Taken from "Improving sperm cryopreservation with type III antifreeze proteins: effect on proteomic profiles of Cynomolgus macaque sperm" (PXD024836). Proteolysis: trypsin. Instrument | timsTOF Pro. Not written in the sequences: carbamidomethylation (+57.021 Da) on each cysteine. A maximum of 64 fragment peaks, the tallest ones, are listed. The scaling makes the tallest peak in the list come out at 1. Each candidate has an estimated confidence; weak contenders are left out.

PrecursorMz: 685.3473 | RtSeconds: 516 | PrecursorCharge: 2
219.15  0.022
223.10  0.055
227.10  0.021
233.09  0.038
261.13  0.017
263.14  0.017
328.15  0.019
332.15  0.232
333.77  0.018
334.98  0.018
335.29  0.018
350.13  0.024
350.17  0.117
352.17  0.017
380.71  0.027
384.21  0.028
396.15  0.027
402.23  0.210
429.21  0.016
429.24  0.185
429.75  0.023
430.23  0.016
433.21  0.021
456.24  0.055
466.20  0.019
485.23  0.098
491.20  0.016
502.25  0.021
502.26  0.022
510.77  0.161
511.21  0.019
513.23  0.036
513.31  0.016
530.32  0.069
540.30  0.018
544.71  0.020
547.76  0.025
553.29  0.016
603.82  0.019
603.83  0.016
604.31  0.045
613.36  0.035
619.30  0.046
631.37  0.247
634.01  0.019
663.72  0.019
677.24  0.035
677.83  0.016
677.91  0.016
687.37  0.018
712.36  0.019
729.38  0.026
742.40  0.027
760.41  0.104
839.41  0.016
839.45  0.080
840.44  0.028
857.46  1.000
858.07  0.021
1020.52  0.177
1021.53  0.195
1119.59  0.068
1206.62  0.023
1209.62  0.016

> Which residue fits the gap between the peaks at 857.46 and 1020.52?
Measured gap 163.06 versus residue mass 163.06: a match to tyrosine (Y).

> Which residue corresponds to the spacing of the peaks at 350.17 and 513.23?
Taking the difference yields 163.06, in agreement with tyrosine (Y), residue mass 163.06.

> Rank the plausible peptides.
YSVYPETKPSAK - 0.99

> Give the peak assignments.
857.46 y8, 631.37 y6, 332.15 b3-H2O, 402.23 y4, 1021.53 y9 isotope, 429.24 y8++, 1020.52 y9, 510.77 y9++, 350.17 b3, 760.41 y7, 485.23 a4, 839.45 y8-H2O, 530.32 y5, 1119.59 y10, 223.10 a2, 456.24 internal-PETK, 233.09 b2-H2O, 513.23 b4, 613.36 y6-H2O, 840.44 y8-NH3, 384.21 y4-H2O, 742.40 y7-H2O, 380.71 y7++, 1206.62 y11, 502.25 y9-NH3++, 227.10 internal-PE, 328.15 internal-PET, 603.82 y11++, 263.14 internal-VY, 553.29 internal-PETKP, 491.20 internal-YPET

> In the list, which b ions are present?
b3 and b4.